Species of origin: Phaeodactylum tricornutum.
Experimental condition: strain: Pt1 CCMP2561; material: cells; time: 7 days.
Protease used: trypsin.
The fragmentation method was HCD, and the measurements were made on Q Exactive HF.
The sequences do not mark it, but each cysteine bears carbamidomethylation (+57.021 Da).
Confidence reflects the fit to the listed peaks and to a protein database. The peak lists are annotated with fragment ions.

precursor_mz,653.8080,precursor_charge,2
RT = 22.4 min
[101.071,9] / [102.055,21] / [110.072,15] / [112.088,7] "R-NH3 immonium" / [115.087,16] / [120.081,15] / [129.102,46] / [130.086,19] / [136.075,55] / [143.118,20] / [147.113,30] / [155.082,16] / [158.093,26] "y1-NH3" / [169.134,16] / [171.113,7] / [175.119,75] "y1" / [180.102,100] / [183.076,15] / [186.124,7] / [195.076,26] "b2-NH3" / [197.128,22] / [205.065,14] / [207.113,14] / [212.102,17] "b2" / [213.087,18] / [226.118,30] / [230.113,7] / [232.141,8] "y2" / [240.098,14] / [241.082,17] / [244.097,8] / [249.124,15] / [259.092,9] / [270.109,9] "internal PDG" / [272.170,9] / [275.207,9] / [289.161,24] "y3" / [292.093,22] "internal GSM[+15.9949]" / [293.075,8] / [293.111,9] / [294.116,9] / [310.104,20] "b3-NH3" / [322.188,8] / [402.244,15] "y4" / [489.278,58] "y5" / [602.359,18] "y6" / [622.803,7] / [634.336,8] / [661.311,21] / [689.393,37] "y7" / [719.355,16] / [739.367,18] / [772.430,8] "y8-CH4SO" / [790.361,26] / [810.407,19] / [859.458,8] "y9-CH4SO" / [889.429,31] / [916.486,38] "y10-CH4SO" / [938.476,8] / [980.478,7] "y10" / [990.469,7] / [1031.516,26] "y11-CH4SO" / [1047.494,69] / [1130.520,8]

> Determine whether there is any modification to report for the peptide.
Yes. On the peptide: oxidation on M6.

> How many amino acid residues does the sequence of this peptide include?
Residues: 13.

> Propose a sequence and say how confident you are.
NPDGSM[+15.9949]SISIGGR [0.99]

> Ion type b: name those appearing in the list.
b2.